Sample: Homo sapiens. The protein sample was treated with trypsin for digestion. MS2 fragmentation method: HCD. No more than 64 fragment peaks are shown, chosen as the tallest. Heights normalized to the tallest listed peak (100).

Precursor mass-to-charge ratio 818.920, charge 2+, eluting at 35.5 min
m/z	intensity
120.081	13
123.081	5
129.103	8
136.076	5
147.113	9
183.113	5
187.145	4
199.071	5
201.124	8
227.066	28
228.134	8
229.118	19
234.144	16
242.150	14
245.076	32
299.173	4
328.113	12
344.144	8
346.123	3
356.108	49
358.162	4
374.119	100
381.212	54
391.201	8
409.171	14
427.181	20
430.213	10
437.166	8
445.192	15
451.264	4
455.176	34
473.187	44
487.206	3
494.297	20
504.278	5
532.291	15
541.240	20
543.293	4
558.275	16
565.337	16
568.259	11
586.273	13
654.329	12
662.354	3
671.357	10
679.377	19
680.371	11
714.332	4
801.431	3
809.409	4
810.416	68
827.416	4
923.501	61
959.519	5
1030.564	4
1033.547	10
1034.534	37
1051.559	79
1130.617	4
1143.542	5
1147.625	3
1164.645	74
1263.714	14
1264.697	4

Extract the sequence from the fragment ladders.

Converting the precursor at m/z 818.920 (2+) to neutral mass gives 1635.825 Da.

For the y series, read from the C-terminus and start from water plus a proton (19.018):
y1 147.113: +128.095 = K
y2 234.144: +87.031 = S
y3 381.212: +147.068 = F
y4 494.297: +113.085 = L/I
y5 565.337: +71.040 = A
y6 679.377: +114.040 = N
y7 810.416: +131.039 = M
y8 923.501: +113.085 = L/I
y9 1051.559: +128.058 = Q
y10 1164.645: +113.086 = L/I
y11 1263.714: +99.069 = V
Between the last y ion and the whole peptide (MH+): 373.12 = a stretch of undetermined residues

Starting from a proton (1.007), the b series reads from the N-terminus:
b2 245.076: +244.069 = possibly D + E, or M(+15.99) + P
b3 374.119: +129.043 = possibly E
b4 473.187: +99.068 = V
b5 586.273: +113.086 = L/I
b6 714.332: +128.059 = Q
b7 827.416: +113.084 = L/I
b(n) 1143.542: +316.126 = possibly C(+57.02) + R

Partial sequence: [244.069 Da][129.043 Da]VLQLMNALFSK. L = Leu or Ile.

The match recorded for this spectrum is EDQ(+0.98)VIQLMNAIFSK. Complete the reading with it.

Gap 244.069 -> ED (244.070)
Gap 129.043 -> Q(+0.98) (129.043)
The peptide's calculated mass is 1635.818 Da.

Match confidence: almost certain, 99%
Explained peaks:
- y1, 147.11
- y2, 234.14
- y3, 381.21
- y4, 494.30
- y5, 565.34
- y6, 679.38
- y7, 810.42
- y8, 923.50
- y9, 1051.56
- y10, 1164.65
- y11, 1263.71
- b2, 245.08
- b3, 374.12
- b4, 473.19
- b5, 586.27
- b6, 714.33
- b7, 827.42
- b10, 1143.54
- y1-H2O, 129.10
- y6-NH3, 662.35
- y9-H2O, 1033.55
- y9-NH3, 1034.53
- y10-NH3, 1147.63
- b2-H2O, 227.07
- b3-H2O, 356.11
- b4-H2O, 455.18
- b5-H2O, 568.26
- b7-H2O, 809.41
- a3, 346.12
- a4, 445.19
- a5, 558.28
- internal-Q(+0.98)V-CO, 201.12
- internal-Q(+0.98)V, 229.12
- internal-IQ, 242.15
- internal-NAI, 299.17
- internal-DQ(+0.98)V, 344.14
- internal-LMNA, 430.21
- F immonium, 120.08